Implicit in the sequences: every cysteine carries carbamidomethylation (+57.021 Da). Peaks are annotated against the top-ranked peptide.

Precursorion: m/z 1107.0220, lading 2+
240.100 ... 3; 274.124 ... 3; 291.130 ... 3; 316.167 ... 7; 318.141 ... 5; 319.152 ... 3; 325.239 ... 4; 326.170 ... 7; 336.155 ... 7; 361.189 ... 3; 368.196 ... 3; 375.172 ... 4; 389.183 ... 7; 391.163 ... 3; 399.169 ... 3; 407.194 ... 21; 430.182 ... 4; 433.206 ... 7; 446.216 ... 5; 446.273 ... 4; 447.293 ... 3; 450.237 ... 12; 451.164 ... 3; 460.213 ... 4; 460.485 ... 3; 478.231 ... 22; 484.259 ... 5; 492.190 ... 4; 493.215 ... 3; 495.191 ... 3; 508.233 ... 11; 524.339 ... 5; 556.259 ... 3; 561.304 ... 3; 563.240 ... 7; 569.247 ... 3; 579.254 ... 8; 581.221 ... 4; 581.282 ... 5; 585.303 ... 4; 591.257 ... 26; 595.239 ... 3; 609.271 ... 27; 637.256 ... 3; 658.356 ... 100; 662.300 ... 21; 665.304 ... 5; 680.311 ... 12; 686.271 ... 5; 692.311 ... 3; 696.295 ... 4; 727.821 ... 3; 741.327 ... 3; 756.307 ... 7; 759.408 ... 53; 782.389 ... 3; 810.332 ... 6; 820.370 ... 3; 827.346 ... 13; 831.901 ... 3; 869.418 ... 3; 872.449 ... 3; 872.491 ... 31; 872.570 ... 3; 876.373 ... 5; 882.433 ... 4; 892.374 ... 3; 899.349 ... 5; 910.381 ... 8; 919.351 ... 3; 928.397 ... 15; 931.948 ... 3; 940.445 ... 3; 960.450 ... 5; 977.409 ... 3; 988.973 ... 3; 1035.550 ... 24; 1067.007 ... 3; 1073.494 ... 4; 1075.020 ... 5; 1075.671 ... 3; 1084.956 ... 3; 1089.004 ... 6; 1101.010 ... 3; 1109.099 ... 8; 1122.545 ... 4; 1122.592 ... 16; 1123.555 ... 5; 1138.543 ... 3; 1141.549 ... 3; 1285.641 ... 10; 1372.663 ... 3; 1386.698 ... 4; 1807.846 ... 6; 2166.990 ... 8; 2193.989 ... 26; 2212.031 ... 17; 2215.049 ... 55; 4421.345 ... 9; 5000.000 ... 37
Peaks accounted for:
* 446.273 = y3
* 561.304 = y4
* 658.356 = y5
* 759.408 = y6
* 872.491 = y7
* 1035.550 = y8
* 1122.592 = y9
* 1285.641 = y10
* 1386.698 = y11
* 336.155 = b3
* 407.194 = b4
* 478.231 = b5
* 609.271 = b6
* 680.311 = b7
* 827.346 = b8
* 928.397 = b9
* 316.167 = y2-NH3
* 318.141 = b3-H2O
* 389.183 = b4-H2O
* 460.213 = b5-H2O
* 591.257 = b6-H2O
* 662.300 = b7-H2O
* 910.381 = b9-H2O
* 450.237 = a5
* 1075.020 = precursor-CH4SO(2+)
* 274.124 = int(AAM)
* 326.170 = int(PDL)
Best hit: ATYAAMAM(ox)TYSYLTPDLWK (0.99)
Mods: oxidation on M8
Precursor mass error: +3.3 ppm
Matched intensity: 53%
Cleavages seen: 14 of 18
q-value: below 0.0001
Precursor neutral mass: 2212.029 Da
Residues the ladder does not order: A1-Y3, L17-K19

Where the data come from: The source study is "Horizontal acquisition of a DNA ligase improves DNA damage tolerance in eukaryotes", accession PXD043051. Sample from Adineta vaga. Recorded for this sample: material: whole animal soluble protein extract. Enzyme: trypsin. The mass spectrometer was timsTOF Pro.